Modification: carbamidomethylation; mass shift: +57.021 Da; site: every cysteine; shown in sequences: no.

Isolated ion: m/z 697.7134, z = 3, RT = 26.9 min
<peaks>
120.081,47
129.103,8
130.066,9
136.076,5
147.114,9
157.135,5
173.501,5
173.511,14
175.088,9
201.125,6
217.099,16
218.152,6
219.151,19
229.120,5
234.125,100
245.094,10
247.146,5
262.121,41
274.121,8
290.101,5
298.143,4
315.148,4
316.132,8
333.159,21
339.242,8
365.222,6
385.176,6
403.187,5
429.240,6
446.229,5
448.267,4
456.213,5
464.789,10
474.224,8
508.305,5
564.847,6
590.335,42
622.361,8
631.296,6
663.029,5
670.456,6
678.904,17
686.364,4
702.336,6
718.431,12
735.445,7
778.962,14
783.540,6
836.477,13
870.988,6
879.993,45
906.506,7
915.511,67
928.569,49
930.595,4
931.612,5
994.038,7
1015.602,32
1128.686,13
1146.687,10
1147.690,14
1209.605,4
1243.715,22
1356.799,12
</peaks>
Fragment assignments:
- y1 +K, 147.114
- y2 +A, 218.152
- y3 +F, 365.222
- y4++ +Q, 247.146
- y5 +P, 590.335
- y6 +K, 718.431
- y8 +PI, 928.569
- y8++, 464.789
- y9 +S, 1015.602
- y9++, 508.305
- y10 +L, 1128.686
- y10++, 564.847
- y11 +D, 1243.715
- y11++, 622.361
- y12 +L, 1356.799
- y12++, 678.904
- y13++ +L, 735.445
- y14++ +S, 778.962
- y15++ +D, 836.477
- y16++ +S, 879.993
- y17++ +A, 915.511
- b2 +NF, 262.121
- b3 +A, 333.159
- y1-H2O, 129.103
- y2-NH3, 201.125
- y16-H2O++, 870.988
- y17-H2O++, 906.506
- b2-NH3, 245.094
- b3-H2O, 315.148
- b3-NH3, 316.132
- a2, 234.125
- int. LD, 229.120
- int. SDS, 290.101
- int. PIK, 339.242
- int. SDSL, 403.187
- int. DSLL, 429.240
- F immonium, 120.081
Rank 1: NFASDSLLDLSPIKPQFAK
Conf.: high, 99%
PTMs: none
Formula: C96H151N23O29
Calculated mass: 2090.1048 Da
Mass error: +6.5 ppm
Intensity explained: 78%
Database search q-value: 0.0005
Organism: Saccharomyces cerevisiae
Cleavage: one end was not made by the enzyme

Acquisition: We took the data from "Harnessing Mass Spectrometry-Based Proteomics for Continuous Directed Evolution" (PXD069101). The sample was obtained from Saccharomyces cerevisiae. Sample details: method: nano C18 LC, Orbitrap Fusion DDA, label-free. Peptides were produced with trypsin as the protease. The experiment used HCD for fragmentation.